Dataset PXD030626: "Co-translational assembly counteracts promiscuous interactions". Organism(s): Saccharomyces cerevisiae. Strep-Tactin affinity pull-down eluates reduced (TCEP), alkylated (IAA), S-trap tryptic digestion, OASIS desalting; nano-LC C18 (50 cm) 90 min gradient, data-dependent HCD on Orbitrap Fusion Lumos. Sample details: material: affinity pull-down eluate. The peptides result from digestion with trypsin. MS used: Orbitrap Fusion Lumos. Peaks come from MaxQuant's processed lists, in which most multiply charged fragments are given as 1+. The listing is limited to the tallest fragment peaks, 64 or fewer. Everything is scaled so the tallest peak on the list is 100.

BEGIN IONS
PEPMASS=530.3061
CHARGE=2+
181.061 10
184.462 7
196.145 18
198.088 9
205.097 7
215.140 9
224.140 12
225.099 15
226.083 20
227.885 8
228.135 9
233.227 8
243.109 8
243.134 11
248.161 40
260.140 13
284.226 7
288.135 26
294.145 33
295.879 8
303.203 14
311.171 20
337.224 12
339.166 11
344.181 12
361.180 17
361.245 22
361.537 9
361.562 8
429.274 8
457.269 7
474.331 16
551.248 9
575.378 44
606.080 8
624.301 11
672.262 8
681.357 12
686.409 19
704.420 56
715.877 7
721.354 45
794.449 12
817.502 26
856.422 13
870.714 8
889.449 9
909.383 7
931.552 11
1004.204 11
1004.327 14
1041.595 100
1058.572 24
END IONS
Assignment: QNIETLLTK (confidence 0.99)
PTMs: none; Chemical formula: C46H82N12O16; Theoretical neutral mass: 1058.5972 Da; Mass error: +0.4 ppm; From protein: Protein transport protein SEC24 (SEC24, P40482); Protein positions: 401-409; Taxon: Saccharomyces cerevisiae
Assigned peaks: b2-H2O 225.099, b2-NH3 226.083, b2 243.109, y2 248.161, b3-NH3 339.166, int(IET) 344.181, y3 361.245, int(TLLT) 429.274, y8-H2O²⁺ 457.269, y4 474.331, y5 575.378, b6-H2O 681.357, y6-H2O 686.409, y6 704.420, b7-H2O 794.449, y7 817.502, y8 931.552